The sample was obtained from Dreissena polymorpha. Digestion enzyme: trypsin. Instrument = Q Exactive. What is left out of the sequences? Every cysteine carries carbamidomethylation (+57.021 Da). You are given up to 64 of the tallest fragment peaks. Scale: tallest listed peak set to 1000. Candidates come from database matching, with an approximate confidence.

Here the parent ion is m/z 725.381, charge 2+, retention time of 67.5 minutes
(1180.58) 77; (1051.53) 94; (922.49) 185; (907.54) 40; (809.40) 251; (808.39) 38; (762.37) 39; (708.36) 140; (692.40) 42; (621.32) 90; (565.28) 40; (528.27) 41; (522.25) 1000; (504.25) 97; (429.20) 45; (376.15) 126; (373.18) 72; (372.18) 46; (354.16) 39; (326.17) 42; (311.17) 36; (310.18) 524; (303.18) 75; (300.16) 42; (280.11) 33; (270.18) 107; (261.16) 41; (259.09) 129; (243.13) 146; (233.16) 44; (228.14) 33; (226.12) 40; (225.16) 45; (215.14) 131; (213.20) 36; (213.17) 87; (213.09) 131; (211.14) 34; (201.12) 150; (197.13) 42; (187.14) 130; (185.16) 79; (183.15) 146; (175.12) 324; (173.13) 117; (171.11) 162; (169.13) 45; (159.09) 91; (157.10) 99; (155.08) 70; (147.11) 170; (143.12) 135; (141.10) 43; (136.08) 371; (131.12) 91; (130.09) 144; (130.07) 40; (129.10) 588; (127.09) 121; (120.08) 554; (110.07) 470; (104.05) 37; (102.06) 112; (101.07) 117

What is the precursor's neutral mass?
Neutral mass: 1448.747 Da; formula: (m/z − 1.00728) × 2.

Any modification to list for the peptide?
No modification to report.

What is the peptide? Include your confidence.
{"VGLEELTSVPDYK": 0.99}

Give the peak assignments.
102.06 [Imm-E], 129.10 [a2], 130.09 [y1-NH3], 136.08 [Imm-Y], 143.12 [int(GL-CO)], 147.11 [y1], 157.10 [b2], 169.13 [int(VP-CO)], 171.11 [int(GL)], 187.14 [int(LT-CO)], 197.13 [int(VP)], 213.09 [int(PD)], 215.14 [int(LT)], 243.13 [int(LE)], 259.09 [int(EE)], 270.18 [b3], 300.16 [int(GLE)], 310.18 [y2], 354.16 [int(LEE-H2O)], 372.18 [int(LEE)], 376.15 [int(PDY)], 429.20 [int(GLEE)], 504.25 [y4-H2O], 522.25 [y4], 528.27 [b5], 621.32 [y5], 708.36 [y6], 809.40 [y7], 922.49 [y8], 1051.53 [y9], 1180.58 [y10]

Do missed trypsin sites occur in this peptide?
None.